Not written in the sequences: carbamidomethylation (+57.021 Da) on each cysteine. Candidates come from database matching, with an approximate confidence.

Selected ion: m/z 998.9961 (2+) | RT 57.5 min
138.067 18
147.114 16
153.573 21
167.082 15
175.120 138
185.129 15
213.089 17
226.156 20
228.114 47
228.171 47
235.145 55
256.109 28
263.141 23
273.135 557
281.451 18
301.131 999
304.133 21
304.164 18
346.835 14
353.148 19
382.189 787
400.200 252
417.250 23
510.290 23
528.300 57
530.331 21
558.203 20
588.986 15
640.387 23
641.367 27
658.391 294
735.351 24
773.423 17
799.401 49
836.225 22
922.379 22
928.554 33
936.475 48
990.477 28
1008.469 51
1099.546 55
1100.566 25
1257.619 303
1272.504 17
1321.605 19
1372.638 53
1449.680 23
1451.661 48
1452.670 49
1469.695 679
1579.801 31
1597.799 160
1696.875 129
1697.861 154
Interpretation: HYVKPDGTYYDQLLER [confident, 99%]
Molecular formula: C91H133N23O28
Theoretical neutral mass: 1995.9690 Da
Precursor mass error: +4.3 ppm
Bond coverage: 13 of 15
Protein: Putative hydroxylamine oxidoreductase hao (hao, Q1Q5N7)
Residues: 90-105
Precursor neutral mass: 1995.978 Da
Assigned peaks: 175.120: y(1), 213.089: internal-PD, 226.156: internal-KP, 228.171: internal-VK, 235.145: internal-YV-CO, 263.141: internal-YV, 273.135: a(2), 301.131: b(2), 304.164: y(2), 382.189: b(3)-H2O, 400.200: b(3), 417.250: y(3), 510.290: b(4)-H2O, 528.300: b(4), 530.331: y(4), 640.387: y(5)-H2O, 641.367: y(5)-NH3, 658.391: y(5), 735.351: y(12)(2+), 773.423: y(6), 799.401: y(13)(2+), 936.475: y(7), 990.477: prec-NH3(2+), 1099.546: y(8), 1257.619: y(10), 1321.605: b(11)-H2O, 1372.638: y(11), 1452.670: y(12)-NH3, 1469.695: y(12), 1579.801: y(13)-H2O, 1597.799: y(13), 1696.875: y(14)

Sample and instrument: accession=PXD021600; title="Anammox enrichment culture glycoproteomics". Species listed for the study: Candidatus Kuenenia stuttgartensis and Candidatus Brocadia sapporoensis. Experimental condition: material: enrichment culture biomass. Enzyme: trypsin. Instrument used: Q Exactive. Fragmentation used: HCD.